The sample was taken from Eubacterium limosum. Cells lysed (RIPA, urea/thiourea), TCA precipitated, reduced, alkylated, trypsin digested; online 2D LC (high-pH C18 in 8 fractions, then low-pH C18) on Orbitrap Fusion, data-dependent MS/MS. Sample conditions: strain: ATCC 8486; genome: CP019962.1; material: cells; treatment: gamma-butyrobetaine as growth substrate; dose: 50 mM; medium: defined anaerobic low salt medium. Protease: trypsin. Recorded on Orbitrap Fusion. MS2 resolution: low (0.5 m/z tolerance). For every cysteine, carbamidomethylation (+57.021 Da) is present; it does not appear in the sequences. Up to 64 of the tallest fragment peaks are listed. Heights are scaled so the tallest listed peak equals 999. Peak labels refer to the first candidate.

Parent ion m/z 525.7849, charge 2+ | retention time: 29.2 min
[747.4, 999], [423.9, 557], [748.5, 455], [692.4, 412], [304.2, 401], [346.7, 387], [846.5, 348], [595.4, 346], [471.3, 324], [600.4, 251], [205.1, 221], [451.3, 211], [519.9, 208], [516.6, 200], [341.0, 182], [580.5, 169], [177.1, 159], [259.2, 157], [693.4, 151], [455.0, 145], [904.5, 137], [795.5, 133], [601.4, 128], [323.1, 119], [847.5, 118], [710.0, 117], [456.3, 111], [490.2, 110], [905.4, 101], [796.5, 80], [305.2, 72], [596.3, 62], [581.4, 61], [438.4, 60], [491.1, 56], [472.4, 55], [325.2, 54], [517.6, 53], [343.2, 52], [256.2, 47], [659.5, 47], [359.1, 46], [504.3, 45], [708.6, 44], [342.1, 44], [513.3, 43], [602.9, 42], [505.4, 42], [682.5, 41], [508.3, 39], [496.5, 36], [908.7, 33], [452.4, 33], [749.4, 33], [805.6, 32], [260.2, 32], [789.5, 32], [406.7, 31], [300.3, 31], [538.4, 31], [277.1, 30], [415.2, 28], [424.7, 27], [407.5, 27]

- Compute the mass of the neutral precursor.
  The neutral mass is 1049.555 Da, from (m/z − 1.00728) × 2.

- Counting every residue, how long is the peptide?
  Residues: 9.

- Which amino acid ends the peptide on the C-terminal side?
  K = lysine.

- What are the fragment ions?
  471.3 = y4 | 600.4 = y5 +E | 747.4 = y6 +F | 846.5 = y7 +V | 423.9 = y7^2 | 205.1 = b2 +GF | 304.2 = b3 +V | 451.3 = b4 +F | 904.5 = b8 | 177.1 = a2 | 452.4 = b4 M+1 | 472.4 = y4 M+1 | 601.4 = y5 M+1 | 748.5 = y6 M+1 | 847.5 = y7 M+1 | 905.4 = b8 M+1

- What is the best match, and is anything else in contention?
  GFVFEPQVK
Confidence: 99%